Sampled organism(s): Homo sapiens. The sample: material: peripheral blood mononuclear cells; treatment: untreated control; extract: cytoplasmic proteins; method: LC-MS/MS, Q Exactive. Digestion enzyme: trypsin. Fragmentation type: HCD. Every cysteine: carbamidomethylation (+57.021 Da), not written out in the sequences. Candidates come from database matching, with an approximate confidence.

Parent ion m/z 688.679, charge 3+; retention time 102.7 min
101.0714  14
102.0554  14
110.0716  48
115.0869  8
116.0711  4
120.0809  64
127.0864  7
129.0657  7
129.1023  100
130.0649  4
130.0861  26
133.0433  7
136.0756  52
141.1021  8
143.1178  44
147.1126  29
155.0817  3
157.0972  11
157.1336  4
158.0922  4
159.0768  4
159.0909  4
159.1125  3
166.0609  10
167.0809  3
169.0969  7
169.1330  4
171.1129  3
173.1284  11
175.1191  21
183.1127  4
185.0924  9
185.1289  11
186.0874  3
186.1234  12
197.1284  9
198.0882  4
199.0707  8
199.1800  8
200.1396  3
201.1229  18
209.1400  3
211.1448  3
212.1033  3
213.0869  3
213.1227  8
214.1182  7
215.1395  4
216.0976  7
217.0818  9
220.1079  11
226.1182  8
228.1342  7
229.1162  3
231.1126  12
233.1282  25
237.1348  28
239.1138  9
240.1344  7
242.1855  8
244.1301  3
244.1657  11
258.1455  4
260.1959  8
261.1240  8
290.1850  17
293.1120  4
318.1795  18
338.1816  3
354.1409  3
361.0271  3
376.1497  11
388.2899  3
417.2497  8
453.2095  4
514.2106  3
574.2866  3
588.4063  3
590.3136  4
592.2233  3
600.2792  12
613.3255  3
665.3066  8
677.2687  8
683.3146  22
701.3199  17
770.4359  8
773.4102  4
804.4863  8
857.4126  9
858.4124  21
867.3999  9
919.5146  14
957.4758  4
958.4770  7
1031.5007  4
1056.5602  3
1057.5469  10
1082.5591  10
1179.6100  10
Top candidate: VHTDFTPSPYDTDSLKLK - moderate; or VHTDFTPSPYDTDSLKIK - very low
The I/L forms fit the peaks equally well.
Neutral mass: 2063.015 Da
Peak assignments for the first candidate: {"y1-H2O": 129.10, "immonium F": 120.08, "immonium Y": 136.08, "immonium H": 110.07, "y1": 147.11, "b2": 237.13, "y1-NH3": 130.09, "b6-H2O": 683.31, "b6": 701.32, "y8": 919.51, "b5": 600.28, "internal PYD": 376.15, "y10": 1179.61, "y9": 1082.56, "b8-H2O": 867.40, "y2-H2O": 242.19, "y7": 804.49, "y2": 260.20, "b4": 453.21, "y10 2+": 590.31, "internal PYDTD": 592.22, "y5": 588.41, "a2": 209.14, "b3": 338.18, "internal HTD": 354.14, "y3": 388.29}